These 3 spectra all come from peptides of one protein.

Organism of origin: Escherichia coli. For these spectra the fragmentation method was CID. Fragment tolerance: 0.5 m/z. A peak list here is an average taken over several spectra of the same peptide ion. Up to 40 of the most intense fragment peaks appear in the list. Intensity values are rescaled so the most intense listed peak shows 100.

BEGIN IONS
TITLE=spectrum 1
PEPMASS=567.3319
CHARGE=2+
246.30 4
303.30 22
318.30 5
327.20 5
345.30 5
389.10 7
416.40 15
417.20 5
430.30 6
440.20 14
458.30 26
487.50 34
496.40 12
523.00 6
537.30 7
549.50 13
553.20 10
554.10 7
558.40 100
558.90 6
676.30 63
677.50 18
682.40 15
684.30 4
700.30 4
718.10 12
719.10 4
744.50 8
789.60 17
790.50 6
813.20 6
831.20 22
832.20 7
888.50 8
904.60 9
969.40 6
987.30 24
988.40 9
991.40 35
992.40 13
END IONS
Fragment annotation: 246.30: y2 +VK; 303.30: y3 +G; 416.40: y4 +L; 676.30: y6 +IF; 789.60: y7 +L; 904.60: y8 +D; 991.40: y9 +S; 496.40: y9++; 345.30: b4; 458.30: b5 +L; 888.50: b9; 487.50: y9-H2O++; 523.00: y10-H2O++; 327.20: b4-H2O; 440.20: b5-H2O; 553.20: b6-H2O; 700.30: b7-H2O; 969.40: b10-H2O; 430.30: a5; 558.40: parent-H2O++; 417.20: y4 13C; 790.50: y7 13C; 992.40: y9 13C
Top hit: AASDLIFLGVK (prob. 99%)

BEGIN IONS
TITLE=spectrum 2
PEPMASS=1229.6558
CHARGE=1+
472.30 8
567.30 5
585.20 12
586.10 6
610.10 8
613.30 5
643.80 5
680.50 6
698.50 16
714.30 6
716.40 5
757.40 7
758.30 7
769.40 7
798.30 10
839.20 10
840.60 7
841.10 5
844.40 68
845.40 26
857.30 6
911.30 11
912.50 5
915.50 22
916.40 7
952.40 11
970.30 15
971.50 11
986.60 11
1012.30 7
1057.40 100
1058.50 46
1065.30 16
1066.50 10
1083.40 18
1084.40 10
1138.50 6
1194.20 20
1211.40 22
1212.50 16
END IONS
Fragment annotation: 844.40: y7; 915.50: y8 +A; 986.60: y9 +A; 1057.40: y10 +A; 970.30: b10; 1083.40: b11 +L; 839.20: b9-H2O; 952.40: b10-H2O; 1065.30: b11-H2O; 1211.40: parent-H2O; 845.40: y7 13C; 916.40: y8 13C; 1058.50: y10 13C; 1066.50: b11-H2O 13C; 1084.40: b11 13C
Top hit: GDAAAPTC(cam)ILLK (prob. 99%)

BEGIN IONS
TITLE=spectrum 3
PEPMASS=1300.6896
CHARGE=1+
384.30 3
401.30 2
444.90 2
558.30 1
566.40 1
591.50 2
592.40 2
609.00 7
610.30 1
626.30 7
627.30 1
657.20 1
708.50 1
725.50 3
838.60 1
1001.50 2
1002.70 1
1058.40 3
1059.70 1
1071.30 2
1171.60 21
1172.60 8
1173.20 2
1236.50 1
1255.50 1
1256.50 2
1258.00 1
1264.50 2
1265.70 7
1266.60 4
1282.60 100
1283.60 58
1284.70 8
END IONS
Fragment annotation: 626.30: y5; 725.50: y6 +V; 1058.40: y9 +GYL; 1171.60: y10 +L; 1282.60: parent-H2O; 627.30: y5 13C; 1172.60: y10 13C
Top hit: ELGYLVPQPER (prob. 99%)

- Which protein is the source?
  Malate synthase G (glcB, P37330).

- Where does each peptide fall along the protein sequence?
  ELGYLVPQPER (87-97), GDAAAPTCILLK (221-232), AASDLIFLGVK (692-702).

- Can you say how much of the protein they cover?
  Covered residues: 34/723 (5%).